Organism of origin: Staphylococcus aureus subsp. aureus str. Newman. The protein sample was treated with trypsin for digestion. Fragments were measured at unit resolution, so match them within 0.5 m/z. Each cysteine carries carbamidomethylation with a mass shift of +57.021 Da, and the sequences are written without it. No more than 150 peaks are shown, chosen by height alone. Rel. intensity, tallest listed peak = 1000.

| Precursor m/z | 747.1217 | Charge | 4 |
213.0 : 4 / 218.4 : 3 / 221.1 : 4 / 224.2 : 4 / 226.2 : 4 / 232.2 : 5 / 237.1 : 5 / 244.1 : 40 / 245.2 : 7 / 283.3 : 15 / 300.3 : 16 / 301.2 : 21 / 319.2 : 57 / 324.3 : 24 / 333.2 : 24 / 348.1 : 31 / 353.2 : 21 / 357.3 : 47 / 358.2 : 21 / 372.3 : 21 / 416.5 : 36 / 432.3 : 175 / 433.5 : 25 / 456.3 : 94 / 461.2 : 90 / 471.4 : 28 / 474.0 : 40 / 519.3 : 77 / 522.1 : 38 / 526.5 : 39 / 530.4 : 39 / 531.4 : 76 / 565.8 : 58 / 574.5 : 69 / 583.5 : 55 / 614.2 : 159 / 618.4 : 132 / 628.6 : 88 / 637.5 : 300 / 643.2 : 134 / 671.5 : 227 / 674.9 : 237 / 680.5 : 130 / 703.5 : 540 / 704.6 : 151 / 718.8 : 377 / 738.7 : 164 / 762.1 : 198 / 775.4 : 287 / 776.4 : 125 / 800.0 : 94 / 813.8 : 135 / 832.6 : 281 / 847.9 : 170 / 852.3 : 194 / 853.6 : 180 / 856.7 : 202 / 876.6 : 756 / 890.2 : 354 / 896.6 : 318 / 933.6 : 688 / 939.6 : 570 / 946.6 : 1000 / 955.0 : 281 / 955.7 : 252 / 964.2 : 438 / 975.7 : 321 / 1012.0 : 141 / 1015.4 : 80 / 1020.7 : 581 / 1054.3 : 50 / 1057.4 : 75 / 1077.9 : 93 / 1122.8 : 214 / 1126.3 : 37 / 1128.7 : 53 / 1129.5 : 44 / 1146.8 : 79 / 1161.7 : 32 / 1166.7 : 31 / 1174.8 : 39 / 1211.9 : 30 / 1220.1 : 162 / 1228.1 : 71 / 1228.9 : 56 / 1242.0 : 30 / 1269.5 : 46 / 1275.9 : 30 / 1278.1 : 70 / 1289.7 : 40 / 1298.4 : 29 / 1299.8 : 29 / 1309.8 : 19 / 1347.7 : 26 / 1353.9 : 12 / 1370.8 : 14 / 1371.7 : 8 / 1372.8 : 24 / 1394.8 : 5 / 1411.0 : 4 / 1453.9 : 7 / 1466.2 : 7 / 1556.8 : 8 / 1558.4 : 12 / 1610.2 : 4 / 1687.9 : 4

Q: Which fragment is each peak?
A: y3 +DGK at 319.2; y4 +I at 432.3; y5 +V at 531.4; y7 +GD at 703.5; y8 +E at 832.6; y9 +N at 946.6; y9^2 at 474.0; y10^2 +L at 530.4; y11 +S at 1146.8; y23^3 at 853.6; y24^3 +Q at 896.6; y25^3 +E at 939.6; b3 +AVE at 300.3; b14^2 at 800.0; b15^2 +L at 856.7; b16^3 +Q at 614.2; b17^2 +S at 964.2; b17^3 at 643.2; b18^2 +L at 1020.7; b19^2 +N at 1077.9; b19^3 at 718.8; b22^2 +EGD at 1228.1; b23^3 +V at 852.3; b24^3 +I at 890.2; y3-H2O at 301.2; y11-H2O at 1128.7; b17-H2O^2 at 955.0; b21-H2O^2 at 1161.7; y4 iso1 at 433.5; y7 iso1 at 704.6; y11-H2O iso1 at 1129.5

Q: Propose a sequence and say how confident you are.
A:
1. AVEQEENDAKKDQLLQSLNEGDVIDGK - 99%

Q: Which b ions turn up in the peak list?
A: b3, b14, b15, b16, b17, b18, b19, b22, b23 and b24.